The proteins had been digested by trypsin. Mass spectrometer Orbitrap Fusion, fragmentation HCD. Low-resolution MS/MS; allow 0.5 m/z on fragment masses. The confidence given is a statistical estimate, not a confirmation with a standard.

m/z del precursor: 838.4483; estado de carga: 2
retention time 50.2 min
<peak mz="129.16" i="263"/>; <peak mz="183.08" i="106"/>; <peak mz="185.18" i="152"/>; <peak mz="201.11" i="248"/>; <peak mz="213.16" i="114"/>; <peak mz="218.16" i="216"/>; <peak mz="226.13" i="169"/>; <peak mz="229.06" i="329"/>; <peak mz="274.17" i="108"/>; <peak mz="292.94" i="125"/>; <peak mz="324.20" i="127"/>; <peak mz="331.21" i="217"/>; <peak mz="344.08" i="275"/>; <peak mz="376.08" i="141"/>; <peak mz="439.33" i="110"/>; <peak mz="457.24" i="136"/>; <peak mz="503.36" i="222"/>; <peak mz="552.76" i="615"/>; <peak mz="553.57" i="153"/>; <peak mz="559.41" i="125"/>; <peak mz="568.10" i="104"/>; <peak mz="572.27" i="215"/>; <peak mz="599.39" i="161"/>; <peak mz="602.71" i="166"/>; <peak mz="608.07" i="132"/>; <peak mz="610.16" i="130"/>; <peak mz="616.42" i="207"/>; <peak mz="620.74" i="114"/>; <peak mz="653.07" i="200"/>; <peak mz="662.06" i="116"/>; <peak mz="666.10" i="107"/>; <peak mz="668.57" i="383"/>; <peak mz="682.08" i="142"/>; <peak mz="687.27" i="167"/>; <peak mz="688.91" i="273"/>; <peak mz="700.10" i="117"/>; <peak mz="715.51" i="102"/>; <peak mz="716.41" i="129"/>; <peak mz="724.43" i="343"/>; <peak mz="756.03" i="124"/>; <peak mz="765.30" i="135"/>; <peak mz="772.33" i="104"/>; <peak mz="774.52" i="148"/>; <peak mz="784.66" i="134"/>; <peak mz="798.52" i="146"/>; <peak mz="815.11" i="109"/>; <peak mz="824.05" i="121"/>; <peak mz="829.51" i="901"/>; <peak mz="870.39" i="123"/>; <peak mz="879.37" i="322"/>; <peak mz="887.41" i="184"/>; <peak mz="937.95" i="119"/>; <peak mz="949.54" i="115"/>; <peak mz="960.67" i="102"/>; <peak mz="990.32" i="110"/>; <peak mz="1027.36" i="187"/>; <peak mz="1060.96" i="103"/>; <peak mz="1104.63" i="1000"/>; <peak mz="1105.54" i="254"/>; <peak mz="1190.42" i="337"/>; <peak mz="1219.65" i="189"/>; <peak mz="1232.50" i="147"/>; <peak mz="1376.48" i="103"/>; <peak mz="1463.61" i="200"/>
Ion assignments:
y10: 1104.63
precursor-H2O^2+: 829.51
y10^2+ or b10^2+: 552.76
y13^2+: 724.43
b2: 229.06
y8: 879.37
y1-H2O: 129.16
y10 isotope: 1105.54
a2 or y2-NH3: 201.11
y3: 331.21
y2: 218.16
b5 or y5: 572.27
y11: 1219.65
b11: 1232.50
b4: 457.24
y7: 716.41
b3-H2O: 324.20
Candidate: EVLDDPKYGSQILAK
Conf.: 0.99
Formula: C75H122N18O25
Error: -0.5 ppm
Bonds covered: 8 of 14
Order taken from the database: E1-V2, L3-D4, P6-K7, G9-Q11, A14-K15